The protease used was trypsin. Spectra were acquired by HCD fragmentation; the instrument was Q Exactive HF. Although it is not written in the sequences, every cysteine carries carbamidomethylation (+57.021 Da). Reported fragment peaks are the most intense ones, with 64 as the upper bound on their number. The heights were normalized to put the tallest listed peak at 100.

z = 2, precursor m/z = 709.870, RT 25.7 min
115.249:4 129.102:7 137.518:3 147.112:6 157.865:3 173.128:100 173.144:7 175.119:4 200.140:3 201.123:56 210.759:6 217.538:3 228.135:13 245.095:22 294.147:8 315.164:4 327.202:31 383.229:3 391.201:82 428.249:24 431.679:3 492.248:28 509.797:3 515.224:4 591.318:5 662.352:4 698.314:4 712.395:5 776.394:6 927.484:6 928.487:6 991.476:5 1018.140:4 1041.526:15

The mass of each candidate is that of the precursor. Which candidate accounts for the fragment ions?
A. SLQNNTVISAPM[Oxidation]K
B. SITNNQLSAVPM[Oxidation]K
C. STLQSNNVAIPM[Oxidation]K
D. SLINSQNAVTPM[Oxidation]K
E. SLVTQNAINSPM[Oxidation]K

Answer: D, SLINSQNAVTPM[Oxidation]K.

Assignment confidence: 99%
Peaks accounted for:
y1	147.112
y2	294.147
y3	391.201
y4	492.248
y5	591.318
y6	662.352
y7	776.394
y9	991.476
b2	201.123
b4	428.249
b9	927.484
y1-H2O	129.102
y3-CH4SO	327.202
y7-CH4SO	712.395
y10-CH4SO	1041.526
a2	173.128
int IN-CO	200.140
int IN	228.135
int PM[Oxidation]	245.095
int INS	315.164
b9+i	928.487